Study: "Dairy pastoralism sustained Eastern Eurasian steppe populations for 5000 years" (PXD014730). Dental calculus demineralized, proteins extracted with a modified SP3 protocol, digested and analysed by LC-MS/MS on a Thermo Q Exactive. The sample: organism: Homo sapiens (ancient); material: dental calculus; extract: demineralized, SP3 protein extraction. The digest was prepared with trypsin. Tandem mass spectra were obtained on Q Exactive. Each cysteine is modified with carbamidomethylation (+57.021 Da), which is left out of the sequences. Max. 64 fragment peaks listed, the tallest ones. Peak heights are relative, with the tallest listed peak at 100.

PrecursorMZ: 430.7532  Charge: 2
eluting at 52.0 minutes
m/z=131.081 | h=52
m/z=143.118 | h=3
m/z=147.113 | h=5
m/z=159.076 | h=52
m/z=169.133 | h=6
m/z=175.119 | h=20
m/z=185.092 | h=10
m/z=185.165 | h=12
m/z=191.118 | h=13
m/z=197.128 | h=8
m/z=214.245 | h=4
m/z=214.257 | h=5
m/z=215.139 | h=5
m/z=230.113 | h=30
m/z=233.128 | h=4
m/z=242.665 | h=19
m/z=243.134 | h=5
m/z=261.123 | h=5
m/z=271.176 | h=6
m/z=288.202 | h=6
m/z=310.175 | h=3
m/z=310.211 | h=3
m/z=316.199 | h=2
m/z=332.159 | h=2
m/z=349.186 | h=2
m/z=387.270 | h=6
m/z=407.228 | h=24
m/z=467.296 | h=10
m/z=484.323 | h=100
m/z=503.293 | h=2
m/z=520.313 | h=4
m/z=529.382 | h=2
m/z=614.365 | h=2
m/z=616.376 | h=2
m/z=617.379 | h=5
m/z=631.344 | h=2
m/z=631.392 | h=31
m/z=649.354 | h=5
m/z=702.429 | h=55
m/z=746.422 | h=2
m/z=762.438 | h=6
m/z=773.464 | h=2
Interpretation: SAAFPVIR
Assignment confidence: 0.99
Formula: C40H65N11O10
Precursor error: +0.3 ppm
Intensity explained: 76%
Bond coverage: 7 of 7
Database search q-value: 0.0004
Observed mass: 859.492 Da
Annotation:
| m/z | ion |
|---|---|
| 131.081 | a2 |
| 159.076 | b2 |
| 169.133 | int. PV-CO |
| 175.119 | y1 |
| 197.128 | int. PV |
| 230.113 | b3 |
| 242.665 | y4^2 |
| 271.176 | y2-NH3 |
| 288.202 | y2 |
| 310.211 | int. PVI |
| 316.199 | y5^2 |
| 387.270 | y3 |
| 467.296 | y4-NH3 |
| 484.323 | y4 |
| 614.365 | y5-NH3 |
| 631.392 | y5 |
| 702.429 | y6 |
| 773.464 | y7 |